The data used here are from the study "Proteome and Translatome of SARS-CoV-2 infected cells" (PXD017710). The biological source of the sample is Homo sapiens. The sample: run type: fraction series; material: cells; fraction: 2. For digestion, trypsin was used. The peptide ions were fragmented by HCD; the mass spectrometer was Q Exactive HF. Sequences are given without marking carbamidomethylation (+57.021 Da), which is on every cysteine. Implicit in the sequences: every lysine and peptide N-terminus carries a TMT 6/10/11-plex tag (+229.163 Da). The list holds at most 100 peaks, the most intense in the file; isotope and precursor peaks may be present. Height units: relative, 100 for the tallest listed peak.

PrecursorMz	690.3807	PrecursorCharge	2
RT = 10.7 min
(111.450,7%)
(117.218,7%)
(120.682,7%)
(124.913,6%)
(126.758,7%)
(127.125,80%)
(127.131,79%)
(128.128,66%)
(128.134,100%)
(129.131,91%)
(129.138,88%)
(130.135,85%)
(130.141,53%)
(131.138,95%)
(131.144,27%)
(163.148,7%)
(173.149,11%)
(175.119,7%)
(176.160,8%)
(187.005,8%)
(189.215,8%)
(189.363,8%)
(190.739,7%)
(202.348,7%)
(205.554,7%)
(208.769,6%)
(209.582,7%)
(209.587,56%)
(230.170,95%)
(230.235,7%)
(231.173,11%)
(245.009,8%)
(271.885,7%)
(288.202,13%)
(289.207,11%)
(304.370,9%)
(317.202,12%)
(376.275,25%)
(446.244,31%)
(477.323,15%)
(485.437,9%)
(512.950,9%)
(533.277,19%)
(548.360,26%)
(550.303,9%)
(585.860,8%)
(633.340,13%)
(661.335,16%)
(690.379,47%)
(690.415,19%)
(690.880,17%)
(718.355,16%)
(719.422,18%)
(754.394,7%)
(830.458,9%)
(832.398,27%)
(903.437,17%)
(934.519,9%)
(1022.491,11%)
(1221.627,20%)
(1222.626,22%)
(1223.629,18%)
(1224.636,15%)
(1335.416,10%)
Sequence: SESQGNATK (very high, 99%)
Modifications: only the fixed ones
Molecular formula: C51[13C]8H100N14[15N]2O21
Precursor error: +0.8 ppm
Explained intensity: 75%
Bonds covered: 8 of 8
Observed mass: 1378.747 Da
Stretches of unproven order: none
Fragment ions: 128.134 is reporter ion | 131.138 is reporter ion | 230.170 is cleaved tag | 129.131 is reporter ion | 129.138 is reporter ion | 130.135 is reporter ion | 127.125 is reporter ion | 127.131 is reporter ion | 128.128 is reporter ion | 130.141 is reporter ion | 690.379 is precursor++ | 446.244 is b2 | 131.144 is reporter ion | 832.398 is b6 | 548.360 is y3 | 376.275 is y1 | 533.277 is b3 | 719.422 is y5 | 690.880 is precursor++ isotope | 903.437 is b7 | 661.335 is b4 | 718.355 is b5 | 477.323 is y2 | 633.340 is a4 | 317.202 is b1 | 231.173 is cleaved tag isotope | 934.519 is y7 | 830.458 is y6-NH3